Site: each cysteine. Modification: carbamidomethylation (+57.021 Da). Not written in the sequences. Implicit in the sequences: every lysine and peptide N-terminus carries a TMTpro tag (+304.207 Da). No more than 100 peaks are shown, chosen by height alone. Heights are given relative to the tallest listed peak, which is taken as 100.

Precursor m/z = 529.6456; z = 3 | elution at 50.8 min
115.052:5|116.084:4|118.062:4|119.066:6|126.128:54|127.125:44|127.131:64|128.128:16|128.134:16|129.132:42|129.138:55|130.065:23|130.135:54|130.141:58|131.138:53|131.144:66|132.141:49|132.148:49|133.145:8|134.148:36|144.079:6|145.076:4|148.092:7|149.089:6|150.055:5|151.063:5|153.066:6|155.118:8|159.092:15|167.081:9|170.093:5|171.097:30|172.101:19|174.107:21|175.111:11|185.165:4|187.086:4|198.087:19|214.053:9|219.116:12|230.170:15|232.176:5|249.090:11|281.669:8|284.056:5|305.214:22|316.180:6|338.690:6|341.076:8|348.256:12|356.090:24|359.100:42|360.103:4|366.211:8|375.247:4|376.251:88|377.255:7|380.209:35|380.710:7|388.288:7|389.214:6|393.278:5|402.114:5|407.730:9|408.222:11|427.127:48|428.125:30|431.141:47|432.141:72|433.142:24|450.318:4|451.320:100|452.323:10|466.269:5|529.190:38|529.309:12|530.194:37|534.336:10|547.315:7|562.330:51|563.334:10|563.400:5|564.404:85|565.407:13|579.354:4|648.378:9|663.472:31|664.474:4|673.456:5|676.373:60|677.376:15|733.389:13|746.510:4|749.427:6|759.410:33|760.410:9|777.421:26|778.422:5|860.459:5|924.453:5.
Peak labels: 451.320 (y1 +K) | 564.404 (y2 +L) | 663.472 (y3 +V) | 376.251 (b1 +A) | 562.330 (b2 +W) | 676.373 (b3 +N) | 777.421 (b4 +T) | 924.453 (b5 +M(ox)) | 746.510 (y4-CH4SO) | 759.410 (b4-H2O) | 860.459 (b5-CH4SO) | 348.256 (a1) | 534.336 (a2) | 648.378 (a3) | 749.427 (a4) | 249.090 (int TM(ox)) | 159.092 (Imm-W) | 305.214 (intact tag) | 126.128 (tag reporter) | 127.125 (tag reporter) | 127.131 (tag reporter) | 128.128 (tag reporter) | 128.134 (tag reporter) | 129.132 (tag reporter) | 129.138 (tag reporter) | 130.135 (tag reporter) | 130.141 (tag reporter) | 131.138 (tag reporter) | 131.144 (tag reporter) | 132.141 (tag reporter) | 132.148 (tag reporter) | 133.145 (tag reporter) | 134.148 (tag reporter) | 377.255 (b1 iso1) | 452.323 (y1 iso1) | 563.334 (b2 iso1) | 565.407 (y2 iso1) | 664.474 (y3 iso1) | 677.376 (b3 iso1) | 760.410 (b4-H2O iso1) | 778.422 (b4 iso1)
Leading candidate: AWNTM(ox)VLK
Chance of being right: 99%
Formula: C60[13C]14H121N13[15N]4O18S
Precursor mass error: +0.2 ppm
Share of listed intensity explained: 62%
Backbone bonds with an ion: 7 of 7
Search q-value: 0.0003
Protein match: Glycogen phosphorylase, liver form (PYGL, P06737)
Residues whose order the peaks leave open: none

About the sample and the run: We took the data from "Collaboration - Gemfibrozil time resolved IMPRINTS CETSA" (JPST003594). organism=Homo sapiens. Sample details: strain: PC3; fraction: 18. Digestion: trypsin. Measured on Q Exactive (HCD).